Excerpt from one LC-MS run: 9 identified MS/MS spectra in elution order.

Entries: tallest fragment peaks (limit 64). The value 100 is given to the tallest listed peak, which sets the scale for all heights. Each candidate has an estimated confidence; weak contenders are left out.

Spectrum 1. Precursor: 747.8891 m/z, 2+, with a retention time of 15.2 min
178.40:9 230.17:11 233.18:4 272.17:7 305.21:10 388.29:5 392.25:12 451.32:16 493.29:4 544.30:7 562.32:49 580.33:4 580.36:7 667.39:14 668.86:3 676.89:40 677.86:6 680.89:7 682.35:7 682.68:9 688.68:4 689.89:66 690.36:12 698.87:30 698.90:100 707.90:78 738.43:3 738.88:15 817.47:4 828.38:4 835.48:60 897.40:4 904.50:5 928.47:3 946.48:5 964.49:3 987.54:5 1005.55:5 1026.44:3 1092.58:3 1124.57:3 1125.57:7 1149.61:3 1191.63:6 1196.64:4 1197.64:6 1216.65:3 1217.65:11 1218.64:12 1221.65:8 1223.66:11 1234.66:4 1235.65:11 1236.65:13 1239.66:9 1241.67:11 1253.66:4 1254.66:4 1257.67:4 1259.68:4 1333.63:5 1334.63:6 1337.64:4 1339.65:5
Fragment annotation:
451.32  y(1) +K(+304.21)
580.36  y(2) +E
667.39  y(3) +S
738.43  y(4) +A
835.48  y(5) +P
392.25  b(1) +(+304.21)-S
493.29  b(2) +T
828.38  b(5) +S(+79.97)PA
817.47  y(5)-18
904.50  y(6)-98
1005.55  y(7)-98
562.32  b(3)-98
897.40  b(6)-18
946.48  b(7)-98
1026.44  b(7)-18
698.90  parent-98^2
738.88  parent-18^2
305.21  intact tag
Peptide matches: {"(+304.21)-STS(+79.97)PASEK(+304.21)": "very strong"}
Formula: C48[13C]14H106N11[15N]4O24P
Calculated mass: 1493.7624 Da
Bonds covered: 7 of 7
Measured neutral mass: 1493.764 Da

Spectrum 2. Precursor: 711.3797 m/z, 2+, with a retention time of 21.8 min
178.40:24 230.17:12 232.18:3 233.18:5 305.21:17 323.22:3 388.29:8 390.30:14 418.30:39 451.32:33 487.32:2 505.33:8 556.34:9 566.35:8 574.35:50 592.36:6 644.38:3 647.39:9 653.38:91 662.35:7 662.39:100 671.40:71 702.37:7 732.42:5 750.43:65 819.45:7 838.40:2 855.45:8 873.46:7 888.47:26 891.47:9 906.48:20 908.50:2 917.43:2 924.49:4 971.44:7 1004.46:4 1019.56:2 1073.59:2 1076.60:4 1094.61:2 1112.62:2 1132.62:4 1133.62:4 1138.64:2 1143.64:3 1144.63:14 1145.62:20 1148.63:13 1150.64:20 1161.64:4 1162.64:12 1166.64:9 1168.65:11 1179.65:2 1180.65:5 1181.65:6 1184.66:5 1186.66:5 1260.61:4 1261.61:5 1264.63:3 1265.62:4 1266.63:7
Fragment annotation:
451.32  y(1) +K(+304.21)
566.35  y(2) +D
750.43  y(4) +PS
917.43  y(5) +S(+79.97)
1004.46  y(6) +S
418.30  b(1) +(+304.21)-I
505.33  b(2) +S
971.44  b(6)
732.42  y(4)-18
819.45  y(5)-98
906.48  y(6)-98
487.32  b(2)-18
574.35  b(3)-98
838.40  b(5)-18
873.46  b(6)-98
390.30  a(1)
662.39  parent-98^2
702.37  parent-18^2
305.21  intact tag
Peptide matches: {"(+304.21)-ISS(+79.97)PSDK(+304.21)": "very strong"}
Formula: C46[13C]14H103N10[15N]4O22P
Calculated mass: 1420.7460 Da
Bonds covered: 5 of 6
Measured neutral mass: 1420.745 Da

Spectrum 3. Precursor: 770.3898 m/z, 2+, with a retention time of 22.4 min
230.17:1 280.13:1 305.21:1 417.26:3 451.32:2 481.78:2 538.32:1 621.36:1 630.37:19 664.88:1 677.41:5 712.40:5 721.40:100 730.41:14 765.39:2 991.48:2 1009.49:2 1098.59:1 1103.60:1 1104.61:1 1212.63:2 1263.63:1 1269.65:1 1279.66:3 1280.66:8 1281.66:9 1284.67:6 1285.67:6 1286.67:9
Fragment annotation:
451.32  y(1) +K(+304.21)
677.41  y(3) +PE
481.78  y(5)^2 +ER
538.32  y(6)^2 +L
630.37  y(8)^2 +PS
621.36  y(8)-18^2
664.88  y(9)-98^2
280.13  b(3)-98
765.39  b(7)-98
991.48  b(9)-98
721.40  parent-98^2
305.21  intact tag
Peptide matches: {"(+42.01)-AS(+79.97)PSLERPEK(+304.21)": "very strong"}
Formula: C57[13C]7H108N15[15N]2O24P
Calculated mass: 1538.7666 Da
Bonds covered: 5 of 9
Measured neutral mass: 1538.765 Da

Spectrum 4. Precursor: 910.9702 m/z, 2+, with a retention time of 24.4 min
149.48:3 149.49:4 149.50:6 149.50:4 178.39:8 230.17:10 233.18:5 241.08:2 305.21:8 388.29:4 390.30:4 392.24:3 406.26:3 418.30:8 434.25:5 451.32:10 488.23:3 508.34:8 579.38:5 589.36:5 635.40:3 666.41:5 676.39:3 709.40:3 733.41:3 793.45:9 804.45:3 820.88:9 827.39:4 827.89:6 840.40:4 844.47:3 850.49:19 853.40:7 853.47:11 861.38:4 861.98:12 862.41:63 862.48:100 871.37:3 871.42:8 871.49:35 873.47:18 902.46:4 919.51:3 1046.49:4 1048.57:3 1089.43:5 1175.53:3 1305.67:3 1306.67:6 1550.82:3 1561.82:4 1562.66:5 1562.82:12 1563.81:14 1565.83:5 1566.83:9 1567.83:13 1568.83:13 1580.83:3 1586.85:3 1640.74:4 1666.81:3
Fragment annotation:
451.32  y(1) +K(+304.21)
508.34  y(2) +G
579.38  y(3) +A
666.41  y(4) +S
850.49  y(6) +PS
418.30  b(1) +(+304.21)-L
589.36  b(3) +GN
676.39  b(4) +S
733.41  b(5) +G
804.45  b(6) +A
919.51  y(7)-98
1305.67  y(12)-98
873.47  b(7)-98
390.30  a(1)
861.98  parent-98^2
902.46  parent-17^2
305.21  intact tag
Peptide matches: {"(+304.21)-LGNSGAS(+79.97)PSSAGK(+304.21)": "very strong"}
Formula: C61[13C]14H128N17[15N]4O28P
Calculated mass: 1819.9326 Da
Bonds covered: 10 of 12
Measured neutral mass: 1819.926 Da

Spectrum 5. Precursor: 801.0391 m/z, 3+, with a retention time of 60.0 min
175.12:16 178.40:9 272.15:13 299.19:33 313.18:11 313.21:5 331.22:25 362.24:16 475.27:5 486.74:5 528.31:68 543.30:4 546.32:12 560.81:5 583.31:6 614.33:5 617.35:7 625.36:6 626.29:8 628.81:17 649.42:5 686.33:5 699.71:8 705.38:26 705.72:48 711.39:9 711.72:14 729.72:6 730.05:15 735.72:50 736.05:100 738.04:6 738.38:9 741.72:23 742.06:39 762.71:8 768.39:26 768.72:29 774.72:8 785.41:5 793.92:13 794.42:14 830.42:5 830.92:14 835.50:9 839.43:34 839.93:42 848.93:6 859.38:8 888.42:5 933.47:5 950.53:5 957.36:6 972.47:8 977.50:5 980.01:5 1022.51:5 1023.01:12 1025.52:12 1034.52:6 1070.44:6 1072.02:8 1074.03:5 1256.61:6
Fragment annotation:
175.12  y(1) +R
331.22  y(2) +R
543.30  y(4) +PD
272.15  y(4)^2
957.36  y(7) +SC(+57.02)S(+79.97)
1070.44  y(8) +L
888.42  y(15)^2
362.24  b(1) +(+304.21)-G
626.29  b(3) +PS(+79.97)
933.47  b(6) +PPL
313.21  y(2)-18
859.38  y(7)-98
972.47  y(8)-98
486.74  y(8)-98^2
1256.61  y(11)-98
628.81  y(11)-98^2
839.43  y(15)-98^2
528.31  b(3)-98
625.36  b(4)-98
835.50  b(6)-98
839.93  y(15)-98^2 iso1
Peptide matches: {"(+304.21)-GPS(+79.97)PPLNGNILSC(+57.02)S(+79.97)PDRR": "strong", "(+304.21)-GPS(+79.97)PPLNGNILS(+79.97)C(+57.02)SPDRR": "very weak"}
The fragments leave the site open.
Formula: C88[13C]7H160N28[15N]2O36P2S
Calculated mass: 2400.0983 Da
Bonds covered: 8 of 17
Measured neutral mass: 2400.095 Da

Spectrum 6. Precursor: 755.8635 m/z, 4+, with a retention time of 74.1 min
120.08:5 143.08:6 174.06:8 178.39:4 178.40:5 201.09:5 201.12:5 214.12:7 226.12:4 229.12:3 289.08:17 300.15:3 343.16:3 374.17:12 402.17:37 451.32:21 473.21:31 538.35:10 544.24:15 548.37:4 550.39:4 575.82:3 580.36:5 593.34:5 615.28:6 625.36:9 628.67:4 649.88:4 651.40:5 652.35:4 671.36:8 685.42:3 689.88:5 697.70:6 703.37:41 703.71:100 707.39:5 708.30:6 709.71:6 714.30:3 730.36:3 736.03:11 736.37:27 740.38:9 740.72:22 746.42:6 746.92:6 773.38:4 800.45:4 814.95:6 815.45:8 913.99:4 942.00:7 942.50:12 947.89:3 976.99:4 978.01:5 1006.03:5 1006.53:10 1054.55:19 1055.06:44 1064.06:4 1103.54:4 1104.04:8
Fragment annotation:
451.32  y(1) +K(+304.21)
580.36  y(2) +E
651.40  y(3) +A
575.82  y(7)^2
625.36  y(8)^2 +V
689.88  y(9)^2 +E
746.42  y(10)^2 +L
814.95  y(11)^2 +H
1103.54  y(17)^2
736.03  y(17)^3
174.06  b(1) +(+42.01)-M
289.08  b(2) +D
402.17  b(3) +L
473.21  b(4) +A
544.24  b(5) +A
615.28  b(6) +A
942.00  y(14)-98^2
1006.03  y(16)-98^2
1054.55  y(17)-98^2
374.17  a(3)
214.12  int. AAA
226.12  int. PGA
300.15  int. DLA
343.16  int. AAAE
736.37  y(17)^3 iso1
746.92  y(10)^2 iso1
815.45  y(11)^2 iso1
942.50  y(14)-98^2 iso1
1006.53  y(16)-98^2 iso1
1055.06  y(17)-98^2 iso1
1104.04  y(17)^2 iso1
Peptide matches: {"(+42.01)-MDLAAAAEPGAGS(+79.97)QHLEVRDEVAEK(+304.21)": "very strong"}
Formula: C118[13C]7H204N33[15N]2O47PS
Calculated mass: 3019.4283 Da
Bonds covered: 15 of 24
Measured neutral mass: 3019.425 Da

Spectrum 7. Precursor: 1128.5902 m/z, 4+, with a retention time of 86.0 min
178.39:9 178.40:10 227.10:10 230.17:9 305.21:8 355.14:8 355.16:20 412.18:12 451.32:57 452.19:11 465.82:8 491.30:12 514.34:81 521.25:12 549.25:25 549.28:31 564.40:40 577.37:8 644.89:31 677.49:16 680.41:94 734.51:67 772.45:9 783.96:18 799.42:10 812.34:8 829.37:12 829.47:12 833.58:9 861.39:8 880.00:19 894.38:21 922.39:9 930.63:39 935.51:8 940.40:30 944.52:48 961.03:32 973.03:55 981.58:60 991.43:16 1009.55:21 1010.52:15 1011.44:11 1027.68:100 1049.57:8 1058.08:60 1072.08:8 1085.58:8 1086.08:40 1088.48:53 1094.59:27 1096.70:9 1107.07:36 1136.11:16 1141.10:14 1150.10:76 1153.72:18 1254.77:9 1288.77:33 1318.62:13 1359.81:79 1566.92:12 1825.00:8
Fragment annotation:
451.32  y(1) +K(+304.21)
564.40  y(2) +I
677.49  y(3) +L
734.51  y(4) +G
833.58  y(5) +V
930.63  y(6) +P
465.82  y(6)^2
1027.68  y(7) +P
514.34  y(7)^2
1107.07  y(18)^2
549.28  b(2) +(+304.21)-ED
981.58  b(3) +K(+304.21)
491.30  b(3)^2
1288.77  b(6) +PPL
644.89  b(6)^2
1359.81  b(7) +A
680.41  b(7)^2
772.45  b(9)^2 +PS
829.47  b(11)^2 +GG
880.00  b(12)^2 +T
944.52  b(13)^2 +E
973.03  b(14)^2 +G
1086.08  b(16)^2 +PE
1150.10  b(17)^2 +Q
1096.70  y(8)-98
1153.72  y(9)-98
577.37  y(9)-98^2
1254.77  y(10)-98
1566.92  y(13)-98
783.96  y(13)-98^2
961.03  y(16)-98^2
1009.55  y(17)-98^2
1058.08  y(18)-98^2
935.51  b(13)-18^2
1141.10  b(17)-18^2
227.10  int. PE
355.14  int. PPC(+57.02)
355.16  int. PEQ
412.18  int. GPEQ
452.19  int. PPPC(+57.02)
549.25  int. PPPPC(+57.02)
305.21  intact tag
Peptide matches: {"(+304.21)-EDK(+304.21)PPLAPSGGTEGPEQPPPPC(+57.02)PSQTGS(+79.97)PPVGLIK(+304.21)": "very strong"}
Formula: C178[13C]21H320N43[15N]6O64PS
Calculated mass: 4510.3277 Da
Bonds covered: 18 of 34
Measured neutral mass: 4510.332 Da

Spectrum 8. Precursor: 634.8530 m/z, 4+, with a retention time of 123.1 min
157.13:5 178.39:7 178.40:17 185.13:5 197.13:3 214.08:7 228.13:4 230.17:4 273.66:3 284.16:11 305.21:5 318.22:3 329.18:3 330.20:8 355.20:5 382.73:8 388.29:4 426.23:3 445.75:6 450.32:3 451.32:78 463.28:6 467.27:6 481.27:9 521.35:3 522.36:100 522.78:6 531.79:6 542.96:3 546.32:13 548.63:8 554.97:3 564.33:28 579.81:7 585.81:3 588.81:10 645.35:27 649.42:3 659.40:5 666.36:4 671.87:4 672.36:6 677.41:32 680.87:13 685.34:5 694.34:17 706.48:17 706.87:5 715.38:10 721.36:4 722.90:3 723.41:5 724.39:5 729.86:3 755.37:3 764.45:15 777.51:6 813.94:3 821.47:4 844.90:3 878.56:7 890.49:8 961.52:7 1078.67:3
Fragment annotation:
451.32  y(1) +K(+304.21)
522.36  y(2) +A
318.22  y(3)^2 +L
706.48  y(4) +A
777.51  y(5) +A
878.56  y(6) +T
1078.67  y(8) +SL
463.28  b(2) +(+304.21)-SA
564.33  b(3) +T
677.41  b(4) +L
764.45  b(5) +S
821.47  b(6) +G
546.32  b(3)-18
659.40  b(4)-18
890.49  b(7)-98
961.52  b(8)-98
649.42  a(4)
157.13  int. LA-28
185.13  int. LA
228.13  int. NL
329.18  int. TNL
305.21  intact tag
Peptide matches: {"(+304.21)-SATLSGS(+79.97)ATNLASLTAALAK(+304.21)": "very strong"}
Formula: C94[13C]14H189N24[15N]4O38P
Calculated mass: 2535.3806 Da
Bonds covered: 12 of 19
Measured neutral mass: 2535.383 Da

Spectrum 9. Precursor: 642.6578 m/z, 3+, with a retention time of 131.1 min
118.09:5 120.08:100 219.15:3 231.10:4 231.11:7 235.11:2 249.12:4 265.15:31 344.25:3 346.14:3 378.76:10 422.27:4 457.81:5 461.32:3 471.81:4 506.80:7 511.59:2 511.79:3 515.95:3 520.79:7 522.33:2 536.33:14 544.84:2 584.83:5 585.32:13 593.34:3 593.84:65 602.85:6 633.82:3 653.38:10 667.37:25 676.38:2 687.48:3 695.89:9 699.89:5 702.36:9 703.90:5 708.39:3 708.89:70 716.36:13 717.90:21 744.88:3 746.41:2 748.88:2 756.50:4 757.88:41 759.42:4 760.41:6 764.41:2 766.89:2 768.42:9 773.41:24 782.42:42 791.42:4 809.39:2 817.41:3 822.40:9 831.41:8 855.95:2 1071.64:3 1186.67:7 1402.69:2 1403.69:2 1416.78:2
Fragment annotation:
118.09  y(1) +V
265.15  y(2) +F
461.32  b(1) +(+304.21)-R
687.48  b(3) +LI
344.25  b(3)^2
520.79  b(6)^2 +S(+79.97)SV
585.32  b(7)^2 +E
716.36  b(9)^2 +DF
766.89  b(10)^2 +T
831.41  b(11)^2 +E
756.50  b(4)-98
378.76  b(4)-98^2
422.27  b(5)-98^2
471.81  b(6)-98^2
511.79  b(6)-18^2
1071.64  b(7)-98
536.33  b(7)-98^2
1186.67  b(8)-98
593.84  b(8)-98^2
633.82  b(8)-18^2
667.37  b(9)-98^2
717.90  b(10)-98^2
757.88  b(10)-18^2
782.42  b(11)-98^2
822.40  b(11)-18^2
855.95  b(12)-98^2
231.10  int. TE
231.11  int. FT-18
249.12  int. FT
120.08  Imm-F
Peptide matches: {"(+304.21)-RLIS(+79.97)SVEDFTEFV": "strong", "(+304.21)-RLISS(+79.97)VEDFTEFV": "very weak"}
The fragments leave the site open.
Formula: C78[13C]7H134N17[15N]2O29P
Calculated mass: 1924.9508 Da
Bonds covered: 8 of 12
Measured neutral mass: 1924.952 Da

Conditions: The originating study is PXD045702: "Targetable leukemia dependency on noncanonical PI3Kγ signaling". The origin of the sample is Homo sapiens. The study examines the dependency of acute leukemia cells on noncanonical PI3Kγ signaling, including PAK1 as a substrate, and the effects of the PI3Kγ inhibitor eganelisib. These runs are two injections of one TMTpro-18plex multiplexed phosphopeptide-enriched sample, so the conditions are mixed within each run. Urea lysis, reduction/alkylation, LysC/trypsin digestion, TMTpro-18plex labelling, Fe-NTA phosphopeptide enrichment (mini-phos), StageTip desalting; nanoLC on Accucore C18 column, Orbitrap Fusion Lumos with FAIMSpro, high-resolution MS2. The sample: extract: phosphopeptide enrichment (Fe-NTA). The protease here was trypsin. Tandem mass spectra were obtained on Orbitrap Fusion Lumos by means of HCD fragmentation.